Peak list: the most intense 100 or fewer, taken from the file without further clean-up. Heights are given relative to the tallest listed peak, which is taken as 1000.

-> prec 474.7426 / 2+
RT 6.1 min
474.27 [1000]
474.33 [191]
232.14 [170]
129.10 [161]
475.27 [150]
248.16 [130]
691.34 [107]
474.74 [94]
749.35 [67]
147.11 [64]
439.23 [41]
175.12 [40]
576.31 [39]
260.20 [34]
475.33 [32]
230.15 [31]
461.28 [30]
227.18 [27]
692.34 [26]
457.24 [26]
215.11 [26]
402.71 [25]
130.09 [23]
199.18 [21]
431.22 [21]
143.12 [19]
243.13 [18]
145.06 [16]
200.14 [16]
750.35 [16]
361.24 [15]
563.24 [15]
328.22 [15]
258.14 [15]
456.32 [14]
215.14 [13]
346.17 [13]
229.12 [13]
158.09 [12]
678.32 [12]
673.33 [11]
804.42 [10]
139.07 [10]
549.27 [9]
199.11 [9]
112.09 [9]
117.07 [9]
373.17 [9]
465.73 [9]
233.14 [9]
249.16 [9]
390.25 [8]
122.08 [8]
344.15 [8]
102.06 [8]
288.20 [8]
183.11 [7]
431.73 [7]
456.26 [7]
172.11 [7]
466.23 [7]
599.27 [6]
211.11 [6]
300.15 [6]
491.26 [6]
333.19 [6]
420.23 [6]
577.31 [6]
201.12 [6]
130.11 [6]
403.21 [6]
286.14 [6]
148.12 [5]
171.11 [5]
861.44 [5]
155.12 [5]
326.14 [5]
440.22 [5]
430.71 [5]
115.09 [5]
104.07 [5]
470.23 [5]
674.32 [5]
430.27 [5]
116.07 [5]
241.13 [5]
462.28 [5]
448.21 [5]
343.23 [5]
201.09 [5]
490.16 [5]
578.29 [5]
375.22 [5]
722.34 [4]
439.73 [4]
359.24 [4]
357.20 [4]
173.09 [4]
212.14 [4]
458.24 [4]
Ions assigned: imm(R-NH3) (112.09) | a2 (117.07) | y1-H2O (129.10) | y1-NH3 (130.09) | y1-H2O iso1 (130.11) | b2 (145.06) | y1 (147.11) | y1 iso1 (148.12) | a3 (230.15) | b3 (258.14) | internal-GLD (286.14) | y6++ (346.17) | b4 (373.17) | y3 (390.25) | y7++ (402.71) | y7++ iso1 (403.21) | y8++ (431.22) | y8++ iso1 (431.73) | y4 (461.28) | y4 iso1 (462.28) | precursor-H2O++ (465.73) | precursor-H2O++ iso1 (466.23) | precursor++ (474.74) | y5 (576.31) | y5 iso1 (577.31) | y6-H2O (673.33) | y6 (691.34) | y6 iso1 (692.34) | y7 (804.42) | y8 (861.44)
ID: SGLDDASRK, 50%; alternatively SGIDDASRK, 50%
Mass alone cannot separate the I and L versions.
Precursor neutral mass: 947.471 Da

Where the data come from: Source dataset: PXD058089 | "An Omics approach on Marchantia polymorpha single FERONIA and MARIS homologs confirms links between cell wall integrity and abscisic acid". The sample was sourced from Marchantia polymorpha. Proteins were cut into peptides with trypsin. Acquired on Q Exactive Plus with HCD.